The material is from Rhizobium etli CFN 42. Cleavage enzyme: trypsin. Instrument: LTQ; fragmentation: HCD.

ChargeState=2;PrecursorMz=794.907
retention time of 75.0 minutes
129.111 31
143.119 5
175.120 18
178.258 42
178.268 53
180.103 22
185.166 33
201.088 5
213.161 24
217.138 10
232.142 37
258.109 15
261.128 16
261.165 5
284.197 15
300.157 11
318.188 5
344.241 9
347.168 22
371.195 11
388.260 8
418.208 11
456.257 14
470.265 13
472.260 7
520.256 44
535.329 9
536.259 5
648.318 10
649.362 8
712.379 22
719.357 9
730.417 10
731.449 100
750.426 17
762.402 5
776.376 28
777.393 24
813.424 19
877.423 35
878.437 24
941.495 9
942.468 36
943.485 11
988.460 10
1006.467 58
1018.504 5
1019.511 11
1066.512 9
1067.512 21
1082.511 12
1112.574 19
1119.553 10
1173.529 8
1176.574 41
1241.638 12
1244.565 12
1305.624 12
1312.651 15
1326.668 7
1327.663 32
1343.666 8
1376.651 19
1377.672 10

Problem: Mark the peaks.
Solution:
mz,ion
175.120,y1 +R
520.256,y4 +PTM[Oxidation]
648.318,y5 +Q
719.357,y6 +A
776.376,y7 +G
877.423,y8 +T
1006.467,y9 +E
1119.553,y10 +I
1176.574,y11 +G
1305.624,y12 +E
1376.651,y13 +A
213.161,b2 +LV
284.197,b3 +A
470.265,b5 +EG
941.495,b10
456.257,y4-CH4SO
712.379,y7-CH4SO
813.424,y8-CH4SO
942.468,y9-CH4SO
988.460,y9-H2O
1112.574,y11-CH4SO
1312.651,y13-CH4SO
185.166,a2
258.109,internal AEG
300.157,internal VAE
371.195,internal AEGI

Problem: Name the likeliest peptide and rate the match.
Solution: LVAEGIETGAQPTM[Oxidation]R
Assignment confidence: firm, 99%
Not ruled out: n/a

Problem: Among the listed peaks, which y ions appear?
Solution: y1, y4, y5, y6, y7, y8, y9, y10, y11, y12 and y13.

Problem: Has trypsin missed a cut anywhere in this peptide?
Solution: No, none.